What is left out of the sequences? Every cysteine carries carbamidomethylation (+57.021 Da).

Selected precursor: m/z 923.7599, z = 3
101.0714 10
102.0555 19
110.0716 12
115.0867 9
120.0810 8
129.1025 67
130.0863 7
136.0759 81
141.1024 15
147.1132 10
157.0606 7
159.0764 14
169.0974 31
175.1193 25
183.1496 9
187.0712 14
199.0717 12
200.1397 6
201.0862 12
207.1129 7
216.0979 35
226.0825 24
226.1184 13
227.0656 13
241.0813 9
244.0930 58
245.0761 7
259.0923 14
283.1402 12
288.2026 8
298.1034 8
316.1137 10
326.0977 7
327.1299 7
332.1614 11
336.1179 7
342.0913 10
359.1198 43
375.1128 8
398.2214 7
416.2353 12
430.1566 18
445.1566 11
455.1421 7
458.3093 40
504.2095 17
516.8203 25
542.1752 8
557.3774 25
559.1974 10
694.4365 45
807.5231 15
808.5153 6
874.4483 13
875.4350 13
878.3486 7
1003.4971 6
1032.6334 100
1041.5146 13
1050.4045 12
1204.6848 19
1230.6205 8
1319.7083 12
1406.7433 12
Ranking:
1. NEDAEEPAYGDTASN[Deamidated]GDPQIHVGLLR (secure, 99%)
Mods: deamidation on N15; Elemental formula: C116H177N33O46; Calculated monoisotopic mass: 2768.2525 Da; Mass error: +1.9 ppm; Bond coverage: 15 of 25; Source protein: Protein WWC3 (WWC3, Q9ULE0); Position in protein: 709-734
Annotation: 175.12 -> y1, 288.20 -> y2, 458.31 -> y4, 557.38 -> y5, 694.44 -> y6, 807.52 -> y7, 1032.63 -> y9, 516.82 -> y9++, 1204.68 -> y11, 1319.71 -> y12, 1406.74 -> y13, 1041.51 -> y20++, 244.09 -> b2, 359.12 -> b3, 430.16 -> b4, 559.20 -> b5, 226.08 -> b2-H2O, 227.07 -> b2-NH3, 342.09 -> b3-NH3, 542.18 -> b5-NH3, 216.10 -> a2, 141.10 -> int(PA-CO), 159.08 -> int(AS), 169.10 -> int(PA), 187.07 -> int(DA), 201.09 -> int(AE), 226.12 -> int(PQ), 241.08 -> int(EE-H2O), 245.08 -> int(ED), 259.09 -> int(EE), 298.10 -> int(EDA-H2O), 316.11 -> int(EDA), 332.16 -> int(PAY), 336.12 -> int(YGD), 375.11 -> int(SN[Deamidated]GD), 445.16 -> int(EDAE), 504.21 -> int(PAYGD), 101.07 -> immonium Q, 102.06 -> immonium E, 110.07 -> immonium H, 136.08 -> immonium Y

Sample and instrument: The material is from Homo sapiens. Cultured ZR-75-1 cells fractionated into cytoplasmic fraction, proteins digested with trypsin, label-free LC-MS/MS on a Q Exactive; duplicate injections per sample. Experimental condition: strain: ZR-75-1; material: cultured breast cancer cells; health: breast carcinoma cell line; method: label-free LC-MS/MS, Q Exactive. The digest was prepared with trypsin. Frag. method: HCD.